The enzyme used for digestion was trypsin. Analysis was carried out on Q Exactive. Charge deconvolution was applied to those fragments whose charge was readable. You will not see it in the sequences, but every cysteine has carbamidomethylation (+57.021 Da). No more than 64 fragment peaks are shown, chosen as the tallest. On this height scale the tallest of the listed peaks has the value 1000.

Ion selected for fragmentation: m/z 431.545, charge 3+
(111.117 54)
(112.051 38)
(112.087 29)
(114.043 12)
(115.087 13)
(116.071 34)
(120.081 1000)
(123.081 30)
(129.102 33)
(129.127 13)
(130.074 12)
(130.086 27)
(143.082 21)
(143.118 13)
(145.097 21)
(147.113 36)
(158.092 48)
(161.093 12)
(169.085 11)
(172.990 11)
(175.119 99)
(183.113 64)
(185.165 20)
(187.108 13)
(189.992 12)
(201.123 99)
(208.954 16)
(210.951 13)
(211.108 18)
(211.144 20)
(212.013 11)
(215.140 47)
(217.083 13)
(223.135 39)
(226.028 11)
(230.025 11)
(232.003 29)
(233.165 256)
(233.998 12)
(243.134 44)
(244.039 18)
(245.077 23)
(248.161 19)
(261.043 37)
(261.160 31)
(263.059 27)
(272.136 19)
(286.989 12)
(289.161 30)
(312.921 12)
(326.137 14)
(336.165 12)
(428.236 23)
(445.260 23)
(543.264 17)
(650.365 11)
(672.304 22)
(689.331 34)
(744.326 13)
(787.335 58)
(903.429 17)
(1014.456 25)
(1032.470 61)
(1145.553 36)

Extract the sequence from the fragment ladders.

The uncharged mass of the precursor at m/z 431.545 (3+) is 1291.613 Da.

The y series is read from the C-terminus and starts from water plus a proton (19.018):
y1 175.119: +156.101 = R
y2 289.161: +114.042 = N
y3 445.260: +156.099 = R
y5 689.331: +244.071 = a mass that would fit D + E, or M(+15.99) + P
y7 903.429: +214.098 = a mass that would fit D + V
y8 1032.470: +129.041 = E
y9 1145.553: +113.083 = L/I
Between the last y ion and the whole peptide (MH+): 147.07 = F

Putting the steps together: FLE(214.098 Da)(244.071 Da)RNR. This is not a full sequence. L is written for L/I.

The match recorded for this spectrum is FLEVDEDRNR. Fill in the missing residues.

214.098: VD, 214.095 by calculation
244.071: ED, 244.070 by calculation
Whole peptide: calculated 1291.616 Da, measured 1291.613.

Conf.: firm, 99%
Annotation:
112.09  imm R-17
120.08  imm F
158.09  y(1)-17
175.12  y(1)
215.14  LE-28 internal
217.08  DE-28 internal
223.14  y(3)^2+
233.17  a(2)
243.13  LE internal
245.08  DE internal
261.16  b(2)
272.14  y(2)-17
289.16  y(2)
336.17  y(5)-18^2+
428.24  y(3)-17
445.26  y(3)
543.26  y(4)-17
672.30  y(5)-17
689.33  y(5)
787.34  y(6)-17
903.43  y(7)
1014.46  y(8)-18
1032.47  y(8)
1145.55  y(9)